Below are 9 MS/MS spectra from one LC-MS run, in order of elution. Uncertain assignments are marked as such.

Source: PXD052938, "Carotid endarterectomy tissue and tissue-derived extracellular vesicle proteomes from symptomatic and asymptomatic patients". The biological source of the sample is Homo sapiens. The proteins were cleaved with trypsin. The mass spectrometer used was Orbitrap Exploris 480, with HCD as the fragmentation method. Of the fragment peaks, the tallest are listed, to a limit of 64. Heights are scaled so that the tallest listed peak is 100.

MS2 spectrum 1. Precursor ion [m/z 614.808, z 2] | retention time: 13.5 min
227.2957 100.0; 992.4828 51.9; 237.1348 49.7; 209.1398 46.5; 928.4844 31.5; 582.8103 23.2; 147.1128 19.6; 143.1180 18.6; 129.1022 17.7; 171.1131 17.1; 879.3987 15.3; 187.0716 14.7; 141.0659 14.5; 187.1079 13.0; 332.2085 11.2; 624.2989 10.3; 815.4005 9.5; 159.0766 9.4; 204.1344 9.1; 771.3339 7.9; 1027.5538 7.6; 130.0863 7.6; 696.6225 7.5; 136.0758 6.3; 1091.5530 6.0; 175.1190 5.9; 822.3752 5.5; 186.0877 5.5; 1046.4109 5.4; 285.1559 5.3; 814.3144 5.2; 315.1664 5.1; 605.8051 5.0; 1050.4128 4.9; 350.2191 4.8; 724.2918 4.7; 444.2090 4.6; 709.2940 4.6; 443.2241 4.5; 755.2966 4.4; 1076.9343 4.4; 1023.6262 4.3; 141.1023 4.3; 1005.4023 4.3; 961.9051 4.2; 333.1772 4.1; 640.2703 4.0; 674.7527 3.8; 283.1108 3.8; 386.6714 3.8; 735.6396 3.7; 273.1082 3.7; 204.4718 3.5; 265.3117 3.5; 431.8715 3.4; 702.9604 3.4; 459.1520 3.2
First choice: HVIGLQ(+0.98)M(+15.99)GSNR, probability 0.65; or HVIGLQM(+15.99)GSN(+0.98)R, probability 0.30
Same sequence; the site is what is uncertain.
Matched peaks (best match): y1 175.1190, a2 209.1398, b2 237.1348, b3-H2O 332.2085, b3 350.2191, precursor-CH4SO(2+) 582.8103, precursor-H2O(2+) 605.8051, y6 709.2940, y8-CH4SO 815.4005, y7 822.3752, y8 879.3987, y9-CH4SO 928.4844, y9 992.4828, y10-CH4SO 1027.5538, y10 1091.5530

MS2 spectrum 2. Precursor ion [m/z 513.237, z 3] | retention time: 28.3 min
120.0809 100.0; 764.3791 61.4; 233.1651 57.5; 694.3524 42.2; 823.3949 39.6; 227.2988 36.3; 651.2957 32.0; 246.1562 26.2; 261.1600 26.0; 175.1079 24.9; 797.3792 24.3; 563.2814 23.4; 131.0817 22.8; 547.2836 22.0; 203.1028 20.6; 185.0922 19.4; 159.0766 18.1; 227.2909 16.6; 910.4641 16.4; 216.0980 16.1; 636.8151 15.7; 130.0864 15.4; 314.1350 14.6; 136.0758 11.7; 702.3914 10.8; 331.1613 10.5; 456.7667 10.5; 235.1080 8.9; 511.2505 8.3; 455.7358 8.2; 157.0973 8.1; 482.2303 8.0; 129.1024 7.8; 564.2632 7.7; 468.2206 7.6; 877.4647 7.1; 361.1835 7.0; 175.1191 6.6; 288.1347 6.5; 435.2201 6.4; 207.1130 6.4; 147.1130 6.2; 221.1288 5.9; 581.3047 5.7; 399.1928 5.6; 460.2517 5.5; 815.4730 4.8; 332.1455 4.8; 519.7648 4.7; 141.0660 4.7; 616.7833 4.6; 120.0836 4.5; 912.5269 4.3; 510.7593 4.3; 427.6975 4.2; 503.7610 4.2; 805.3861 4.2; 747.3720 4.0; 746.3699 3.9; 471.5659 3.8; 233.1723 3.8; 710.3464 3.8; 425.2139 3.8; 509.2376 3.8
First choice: GTFSQLSELH(+15.99)C(+57.02)DK, probability 0.35; or something else, probability 0.65
Matched peaks: immonium F 120.0809, y1-H2O 129.1024, y1-NH3 130.0864, a2 131.0817, b2-H2O 141.0660, y1 147.1130, b2 159.0766, b3-H2O 288.1347, y8(2+) 509.2376, y9-H2O(2+) 564.2632, y10(2+) 616.7833

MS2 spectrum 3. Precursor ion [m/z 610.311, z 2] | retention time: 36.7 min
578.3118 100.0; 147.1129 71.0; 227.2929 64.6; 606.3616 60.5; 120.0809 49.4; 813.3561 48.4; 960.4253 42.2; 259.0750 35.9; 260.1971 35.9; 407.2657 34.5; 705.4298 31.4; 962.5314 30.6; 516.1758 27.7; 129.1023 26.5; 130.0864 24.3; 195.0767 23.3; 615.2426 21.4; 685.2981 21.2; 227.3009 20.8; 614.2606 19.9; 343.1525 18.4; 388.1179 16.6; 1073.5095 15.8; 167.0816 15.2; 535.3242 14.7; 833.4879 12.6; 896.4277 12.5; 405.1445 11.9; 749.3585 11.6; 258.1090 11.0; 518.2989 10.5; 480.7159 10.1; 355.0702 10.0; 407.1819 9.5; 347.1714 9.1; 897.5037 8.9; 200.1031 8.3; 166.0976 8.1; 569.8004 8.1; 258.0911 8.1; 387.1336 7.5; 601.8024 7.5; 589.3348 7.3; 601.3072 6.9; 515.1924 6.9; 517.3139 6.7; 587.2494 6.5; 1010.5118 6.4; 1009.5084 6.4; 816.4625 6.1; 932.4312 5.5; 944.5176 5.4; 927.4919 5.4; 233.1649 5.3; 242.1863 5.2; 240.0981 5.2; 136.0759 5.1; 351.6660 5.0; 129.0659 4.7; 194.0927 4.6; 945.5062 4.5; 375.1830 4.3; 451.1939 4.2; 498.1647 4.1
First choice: QM(+15.99)E(-18.01)QVAQFLK, probability 0.85; or something else, probability 0.15
Bond coverage: 8 of 9
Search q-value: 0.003
Matched peaks: immonium F 120.0809, y1-H2O 129.1023, y1-NH3 130.0864, y1 147.1129, int. AQ 200.1031, int. E(-18.01)Q 240.0981, y2-H2O 242.1863, b2-H2O 258.0911, b2-NH3 259.0750, y2 260.1971, int. AQF 347.1714, b3 387.1336, y3 407.2657, b4-CH4SO 451.1939, b4-NH3 498.1647, b4 515.1924, y4-H2O 517.3139, y4-NH3 518.2989, y4 535.3242, precursor-CH4SO(2+) 578.3118, y5-NH3 589.3348, precursor-H2O(2+) 601.3072, precursor-NH3(2+) 601.8024, y5 606.3616, b5 614.2606, b6 685.2981, y6 705.4298, b7-CH4SO 749.3585, b7 813.3561, y7-NH3 816.4625, y7 833.4879, b8-CH4SO 896.4277, y8-NH3 927.4919, a8 932.4312, y8 944.5176, b8 960.4253, b9-CH4SO 1009.5084, b9-CH4SO+i 1010.5118, b9 1073.5095

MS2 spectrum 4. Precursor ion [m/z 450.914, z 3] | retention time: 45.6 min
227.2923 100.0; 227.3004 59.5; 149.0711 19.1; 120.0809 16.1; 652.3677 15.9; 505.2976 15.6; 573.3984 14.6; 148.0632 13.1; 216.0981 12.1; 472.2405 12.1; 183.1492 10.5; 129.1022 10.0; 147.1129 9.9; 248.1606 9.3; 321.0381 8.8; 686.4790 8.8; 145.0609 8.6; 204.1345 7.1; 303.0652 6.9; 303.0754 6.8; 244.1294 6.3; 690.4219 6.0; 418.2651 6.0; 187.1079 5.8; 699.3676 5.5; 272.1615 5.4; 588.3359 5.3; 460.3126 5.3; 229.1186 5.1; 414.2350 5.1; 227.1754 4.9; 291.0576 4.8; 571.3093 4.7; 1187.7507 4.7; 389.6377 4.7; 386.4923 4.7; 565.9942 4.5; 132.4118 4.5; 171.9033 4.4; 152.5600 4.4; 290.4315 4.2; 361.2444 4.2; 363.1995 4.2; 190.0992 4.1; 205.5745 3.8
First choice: GK(+58.01)LDVQFSGLTK, probability 0.70; or something else, probability 0.30
Matched peaks: immonium F 120.0809, y1-H2O 129.1022, y1 147.1129, b2 244.1294, y2 248.1606, int. GLT 272.1615, y3 361.2444, y4 418.2651, b4 472.2405, y5 505.2976, b5 571.3093, y6 652.3677, b6 699.3676

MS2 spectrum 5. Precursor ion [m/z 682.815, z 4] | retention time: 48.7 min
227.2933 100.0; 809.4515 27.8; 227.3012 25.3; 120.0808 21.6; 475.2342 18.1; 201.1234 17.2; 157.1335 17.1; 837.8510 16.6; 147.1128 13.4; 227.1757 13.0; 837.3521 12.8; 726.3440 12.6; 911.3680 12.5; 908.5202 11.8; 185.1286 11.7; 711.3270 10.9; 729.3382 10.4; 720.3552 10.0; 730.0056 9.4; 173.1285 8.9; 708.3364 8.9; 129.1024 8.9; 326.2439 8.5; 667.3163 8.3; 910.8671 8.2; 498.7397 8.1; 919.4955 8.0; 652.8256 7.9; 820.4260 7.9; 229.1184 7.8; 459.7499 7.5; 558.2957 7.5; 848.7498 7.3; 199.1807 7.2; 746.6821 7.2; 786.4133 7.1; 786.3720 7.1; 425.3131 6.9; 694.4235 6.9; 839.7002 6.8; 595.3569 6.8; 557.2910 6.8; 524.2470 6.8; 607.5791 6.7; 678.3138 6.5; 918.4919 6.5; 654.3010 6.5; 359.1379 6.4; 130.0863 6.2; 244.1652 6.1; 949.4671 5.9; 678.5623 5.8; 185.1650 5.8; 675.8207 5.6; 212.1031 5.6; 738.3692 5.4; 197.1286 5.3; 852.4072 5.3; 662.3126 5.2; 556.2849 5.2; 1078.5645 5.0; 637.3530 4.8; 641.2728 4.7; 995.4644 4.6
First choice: ALEN(+0.98)DPDC(+57.02)RHVIPM(+15.99)NPNTDDLFK, probability 0.70; or ALEN(+0.98)DPDC(+57.02)RHVIP(+15.99)MNPNTDDLFK, probability 0.10; or something else, probability 0.20
Same sequence; the site is what is uncertain.
Matched peaks (best match): immonium F 120.0808, y1-H2O 129.1024, y1-NH3 130.0863, y1 147.1128, a2 157.1335, b2 185.1286, int. PM(+15.99)N 359.1379, y8(2+) 475.2342, b6 641.2728, y11(2+) 654.3010, precursor-H2O(4+) 678.3138, precursor-NH3(4+) 678.5623, b12(2+) 711.3270, y6-H2O 720.3552, y6 738.3692, y7 852.4072, y8 949.4671

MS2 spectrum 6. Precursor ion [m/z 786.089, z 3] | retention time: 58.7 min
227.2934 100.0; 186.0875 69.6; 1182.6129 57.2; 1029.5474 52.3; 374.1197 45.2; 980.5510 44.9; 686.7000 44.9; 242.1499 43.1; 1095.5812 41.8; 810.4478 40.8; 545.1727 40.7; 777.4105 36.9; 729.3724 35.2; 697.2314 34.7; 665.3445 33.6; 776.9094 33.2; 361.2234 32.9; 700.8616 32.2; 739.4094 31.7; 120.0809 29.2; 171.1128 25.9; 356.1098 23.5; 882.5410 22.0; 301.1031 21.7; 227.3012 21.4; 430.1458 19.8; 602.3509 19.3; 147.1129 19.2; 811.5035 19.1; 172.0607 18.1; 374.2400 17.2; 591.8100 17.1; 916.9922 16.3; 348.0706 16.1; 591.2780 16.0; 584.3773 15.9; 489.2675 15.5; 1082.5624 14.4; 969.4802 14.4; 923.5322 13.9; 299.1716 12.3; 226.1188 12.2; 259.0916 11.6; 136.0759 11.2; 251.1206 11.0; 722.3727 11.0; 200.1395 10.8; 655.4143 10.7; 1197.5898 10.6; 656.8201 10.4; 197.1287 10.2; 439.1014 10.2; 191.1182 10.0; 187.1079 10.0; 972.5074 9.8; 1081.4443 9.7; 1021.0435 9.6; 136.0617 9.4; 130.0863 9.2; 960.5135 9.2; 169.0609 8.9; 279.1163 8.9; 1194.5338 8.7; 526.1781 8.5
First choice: ANLPQSFQVDTSK(+58.01)AGVAPLQVK, probability 0.35; or something else, probability 0.65
Matched peaks: immonium F 120.0809, y1-NH3 130.0863, y1 147.1129, b2-NH3 169.0609, b2 186.0875, b3 299.1716, y3 374.2400, y5 584.3773, y6 655.4143, y19(3+) 686.7000, y8 811.5035, y9 882.5410, y17(2+) 916.9922, y18-NH3(2+) 972.5074, y19-NH3(2+) 1021.0435, y19(2+) 1029.5474

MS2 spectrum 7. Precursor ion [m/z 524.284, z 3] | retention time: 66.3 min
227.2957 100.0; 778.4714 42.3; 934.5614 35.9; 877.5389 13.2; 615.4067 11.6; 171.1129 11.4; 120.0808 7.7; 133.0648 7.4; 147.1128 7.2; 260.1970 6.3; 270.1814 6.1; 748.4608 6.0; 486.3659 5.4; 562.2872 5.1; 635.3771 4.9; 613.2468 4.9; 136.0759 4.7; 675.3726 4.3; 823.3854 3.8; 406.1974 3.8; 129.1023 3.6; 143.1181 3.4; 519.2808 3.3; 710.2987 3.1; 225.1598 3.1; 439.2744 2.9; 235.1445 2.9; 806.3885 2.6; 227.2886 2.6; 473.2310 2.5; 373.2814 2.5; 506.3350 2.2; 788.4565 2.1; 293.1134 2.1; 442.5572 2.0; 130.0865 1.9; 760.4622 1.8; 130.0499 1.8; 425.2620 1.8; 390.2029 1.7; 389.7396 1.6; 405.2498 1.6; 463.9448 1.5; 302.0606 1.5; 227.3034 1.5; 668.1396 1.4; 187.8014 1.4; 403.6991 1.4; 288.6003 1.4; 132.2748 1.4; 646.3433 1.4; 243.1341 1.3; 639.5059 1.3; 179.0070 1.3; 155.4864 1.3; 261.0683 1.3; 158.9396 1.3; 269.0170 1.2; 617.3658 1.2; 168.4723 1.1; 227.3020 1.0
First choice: EE(-18.01)DKEPLIELFVK, probability 0.10; or EEDKE(-18.01)PLIELFVK, probability 0.10; or EED(-18.01)KEPLIELFVK, probability 0.10; or E(-18.01)EDKEPLIELFVK, probability 0.05; or something else, probability 0.65
Same sequence; the site is what is uncertain.
Matched peaks (best match): immonium F 120.0808, y1-H2O 129.1023, y1-NH3 130.0865, y1 147.1128, y4 506.3350, b5 613.2468, y5-H2O 617.3658, y5 635.3771, b6 710.2987, y6 748.4608, b7 823.3854

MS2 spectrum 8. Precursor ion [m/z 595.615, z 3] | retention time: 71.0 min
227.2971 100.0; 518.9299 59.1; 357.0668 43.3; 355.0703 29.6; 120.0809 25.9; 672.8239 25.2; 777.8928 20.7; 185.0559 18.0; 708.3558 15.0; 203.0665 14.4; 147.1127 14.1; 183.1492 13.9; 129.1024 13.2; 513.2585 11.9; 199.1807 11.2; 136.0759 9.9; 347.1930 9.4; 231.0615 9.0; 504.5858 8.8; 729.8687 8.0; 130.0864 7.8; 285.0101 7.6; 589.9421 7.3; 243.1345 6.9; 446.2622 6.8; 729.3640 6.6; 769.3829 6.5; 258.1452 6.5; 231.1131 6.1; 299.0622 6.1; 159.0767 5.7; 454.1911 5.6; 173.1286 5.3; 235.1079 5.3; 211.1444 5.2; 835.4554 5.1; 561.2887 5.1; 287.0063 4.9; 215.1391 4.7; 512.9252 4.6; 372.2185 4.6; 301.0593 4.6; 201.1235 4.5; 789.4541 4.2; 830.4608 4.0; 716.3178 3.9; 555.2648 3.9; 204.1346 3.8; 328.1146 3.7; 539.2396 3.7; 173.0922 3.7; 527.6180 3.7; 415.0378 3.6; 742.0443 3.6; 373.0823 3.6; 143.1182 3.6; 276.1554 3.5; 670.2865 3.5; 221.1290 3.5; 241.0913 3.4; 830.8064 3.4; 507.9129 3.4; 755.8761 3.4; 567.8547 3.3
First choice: none found

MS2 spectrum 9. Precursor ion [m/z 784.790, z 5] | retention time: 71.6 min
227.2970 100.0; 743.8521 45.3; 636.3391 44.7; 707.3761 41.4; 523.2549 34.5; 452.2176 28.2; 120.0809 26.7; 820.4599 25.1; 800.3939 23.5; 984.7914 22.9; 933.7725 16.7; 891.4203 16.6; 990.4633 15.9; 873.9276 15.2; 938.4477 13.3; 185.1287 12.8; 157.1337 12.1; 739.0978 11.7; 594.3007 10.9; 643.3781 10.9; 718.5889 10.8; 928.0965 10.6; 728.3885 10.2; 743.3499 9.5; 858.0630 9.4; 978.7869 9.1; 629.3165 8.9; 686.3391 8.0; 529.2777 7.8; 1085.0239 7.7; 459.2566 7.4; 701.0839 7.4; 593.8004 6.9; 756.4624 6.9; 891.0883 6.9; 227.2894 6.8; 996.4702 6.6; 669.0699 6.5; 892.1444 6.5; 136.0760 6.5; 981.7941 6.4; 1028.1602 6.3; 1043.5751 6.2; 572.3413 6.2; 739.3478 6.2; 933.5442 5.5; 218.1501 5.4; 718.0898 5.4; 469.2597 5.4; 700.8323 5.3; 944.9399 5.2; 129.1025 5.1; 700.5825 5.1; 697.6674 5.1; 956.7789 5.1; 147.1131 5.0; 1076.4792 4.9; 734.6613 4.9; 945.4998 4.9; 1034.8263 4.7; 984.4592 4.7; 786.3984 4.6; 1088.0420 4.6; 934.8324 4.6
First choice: YGVKPHDIFEANDLFENTN(+0.98)HTQVQSTLLALASM(+15.99)AK, probability 0.35; or YGVKPHDIFEANDLFENTNHTQVQ(+0.98)STLLALASM(+15.99)AK, probability 0.20; or YGVKPHDIFEANDLFENTNHTQ(+0.98)VQSTLLALASM(+15.99)AK, probability 0.20; or YGVKPHDIFEANDLFEN(+0.98)TNHTQVQSTLLALASM(+15.99)AK, probability 0.20
Same sequence; the site is what is uncertain.
Matched peaks (best match): immonium F 120.0809, y1-H2O 129.1025, immonium Y 136.0760, y1 147.1131, int. LA-CO 157.1337, int. LA 185.1287, y2 218.1501, y4 452.2176, y5-CH4SO 459.2566, y5 523.2549, b9(2+) 529.2777, y6-CH4SO 572.3413, b10(2+) 593.8004, b11(2+) 629.3165, y6 636.3391, y7-CH4SO 643.3781, b12(2+) 686.3391, b18(3+) 697.6674, y7 707.3761, b13(2+) 743.8521, y8-CH4SO 756.4624, b14(2+) 800.3939, y8 820.4599, b22(3+) 858.0630, b15(2+) 873.9276, b23(3+) 891.0883, b23(3+)+i 891.4203, y9 933.5442, b24(3+) 933.7725, b16(2+) 938.4477, b26(3+) 996.4702